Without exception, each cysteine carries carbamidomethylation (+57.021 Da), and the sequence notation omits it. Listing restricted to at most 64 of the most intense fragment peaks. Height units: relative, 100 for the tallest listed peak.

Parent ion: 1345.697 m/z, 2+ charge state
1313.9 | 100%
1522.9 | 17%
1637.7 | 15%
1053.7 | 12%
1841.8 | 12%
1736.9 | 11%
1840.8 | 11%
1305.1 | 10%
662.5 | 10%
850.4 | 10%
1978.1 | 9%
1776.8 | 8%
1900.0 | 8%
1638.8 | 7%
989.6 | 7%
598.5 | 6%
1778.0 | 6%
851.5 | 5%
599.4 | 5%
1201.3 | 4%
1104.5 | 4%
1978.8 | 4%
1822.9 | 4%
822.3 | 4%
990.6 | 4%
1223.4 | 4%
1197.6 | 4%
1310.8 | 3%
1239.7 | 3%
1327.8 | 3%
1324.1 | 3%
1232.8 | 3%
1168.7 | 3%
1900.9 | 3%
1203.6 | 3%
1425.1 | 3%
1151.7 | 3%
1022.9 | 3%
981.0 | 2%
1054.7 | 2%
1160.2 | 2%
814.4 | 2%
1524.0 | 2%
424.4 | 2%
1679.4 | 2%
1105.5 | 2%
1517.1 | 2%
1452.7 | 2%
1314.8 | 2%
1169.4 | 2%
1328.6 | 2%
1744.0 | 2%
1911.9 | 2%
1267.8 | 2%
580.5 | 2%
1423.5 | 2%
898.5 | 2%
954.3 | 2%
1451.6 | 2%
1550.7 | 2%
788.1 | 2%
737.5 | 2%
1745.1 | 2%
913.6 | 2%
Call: LLAGTTGVHPYEALVDVYEPGM[Oxidation]TLK - very high
PTMs: oxidation on M22
Calculated monoisotopic mass: 2689.3673 Da
Share of listed intensity explained: 42%
Bond coverage: 11 of 24
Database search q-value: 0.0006
Organism: Trypanosoma brucei
Precursor neutral mass: 2689.379 Da
Stretches of unproven order: A3-V8, P10-E12, P20-K25
Annotation: {"662.5": "y6", "1053.7": "y9", "1267.8": "y11", "1840.8": "y16", "1978.1": "y17", "989.6": "y17++", "1232.8": "y23++", "850.4": "b9", "1239.7": "b12", "1310.8": "b13", "1522.9": "b15", "1637.7": "b16", "1736.9": "b17", "1900.0": "b18", "1151.7": "y10-NH3", "1822.9": "y16-H2O", "851.5": "b9 isotope", "1054.7": "y9 isotope", "1524.0": "b15 isotope", "1638.8": "b16 isotope", "1841.8": "y16 isotope", "1900.9": "b18 isotope"}

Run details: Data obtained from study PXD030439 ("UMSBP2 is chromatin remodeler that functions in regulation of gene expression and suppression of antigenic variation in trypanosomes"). This sample is of Trypanosoma brucei origin. The study examines whether the Trypanosoma brucei zinc-finger protein UMSBP2 acts as a chromatin remodeler. Proteins binding UMSBP2 were captured from cell lysate on an affinity column carrying UMSBP2, eluted with high salt, separated by SDS-PAGE, and gel bands were identified by LC-MS/MS. Conditions of this sample: material: cell lysate; treatment: affinity pull-down with TbUMSBP2 bait; extract: high-salt eluate, SDS-PAGE gel band, tryptic digest. Proteolysis was carried out with trypsin. Tandem mass spectra were obtained on LTQ Orbitrap by means of CID fragmentation. Fragment tolerance: 0.5 m/z.